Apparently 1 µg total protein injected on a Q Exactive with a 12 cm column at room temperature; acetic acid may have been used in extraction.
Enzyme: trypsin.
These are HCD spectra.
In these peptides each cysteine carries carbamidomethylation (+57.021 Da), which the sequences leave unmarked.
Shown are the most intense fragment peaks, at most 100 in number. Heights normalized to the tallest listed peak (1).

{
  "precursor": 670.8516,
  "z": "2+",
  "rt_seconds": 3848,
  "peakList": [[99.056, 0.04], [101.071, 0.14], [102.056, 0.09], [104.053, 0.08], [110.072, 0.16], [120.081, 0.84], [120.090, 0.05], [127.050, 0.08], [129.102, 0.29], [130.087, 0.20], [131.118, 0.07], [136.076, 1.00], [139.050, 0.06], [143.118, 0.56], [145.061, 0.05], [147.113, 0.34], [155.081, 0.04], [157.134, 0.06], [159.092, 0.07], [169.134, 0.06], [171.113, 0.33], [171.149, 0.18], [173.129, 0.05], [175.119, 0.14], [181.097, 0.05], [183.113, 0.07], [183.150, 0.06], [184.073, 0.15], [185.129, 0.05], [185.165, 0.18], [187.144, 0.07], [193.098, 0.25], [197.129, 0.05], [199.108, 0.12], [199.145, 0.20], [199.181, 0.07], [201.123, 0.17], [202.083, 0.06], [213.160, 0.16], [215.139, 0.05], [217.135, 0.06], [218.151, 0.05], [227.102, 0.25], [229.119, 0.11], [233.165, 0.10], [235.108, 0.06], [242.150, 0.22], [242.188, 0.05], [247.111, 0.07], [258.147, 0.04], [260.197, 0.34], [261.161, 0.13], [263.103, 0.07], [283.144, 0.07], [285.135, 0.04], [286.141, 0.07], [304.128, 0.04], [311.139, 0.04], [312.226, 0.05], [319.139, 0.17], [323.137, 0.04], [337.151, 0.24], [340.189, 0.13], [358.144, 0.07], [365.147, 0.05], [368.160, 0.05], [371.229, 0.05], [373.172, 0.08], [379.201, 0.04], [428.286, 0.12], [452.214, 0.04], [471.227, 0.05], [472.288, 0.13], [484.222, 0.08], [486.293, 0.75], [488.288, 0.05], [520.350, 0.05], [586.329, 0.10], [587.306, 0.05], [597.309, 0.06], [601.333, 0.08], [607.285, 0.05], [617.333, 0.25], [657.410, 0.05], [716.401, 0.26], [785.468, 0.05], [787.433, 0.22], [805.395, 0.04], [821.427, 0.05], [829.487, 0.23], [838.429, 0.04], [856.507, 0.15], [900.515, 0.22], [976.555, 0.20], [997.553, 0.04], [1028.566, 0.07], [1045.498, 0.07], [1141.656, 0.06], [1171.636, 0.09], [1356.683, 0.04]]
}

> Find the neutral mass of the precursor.
1339.689 Da, found by subtracting 1.00728 from the m/z and multiplying the difference by 2.

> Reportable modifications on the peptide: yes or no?
No, none to report.

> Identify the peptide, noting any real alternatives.
GSGYFLVMPELK (confidence 99%)

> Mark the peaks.
y1 +K (147.113), y2 +L (260.197), y4 +PE (486.293), y5 +M (617.333), y6 +V (716.401), y7 +L (829.487), y8 +F (976.555), b2 +GS (145.061), b3 +G (202.083), b4 +Y (365.147), y1-H2O (129.102), y1-NH3 (130.087), y2-H2O (242.188), y3-H2O (371.229), b2-H2O (127.050), b3-H2O (184.073), b6-H2O (607.285), a4 (337.151), int PEL (340.189), int MPE (358.144), int GYF (368.160), int MPEL (471.227), imm. E (102.056), imm. M (104.053), imm. F (120.081), imm. Y (136.076)
Another precursor seems to contribute: GISDLAQHFLLK (2+), giving b2 (171.113), b3 (258.147), b4 (373.172), y4 (520.350), y5 (657.410), y6 (785.468), y7 (856.507)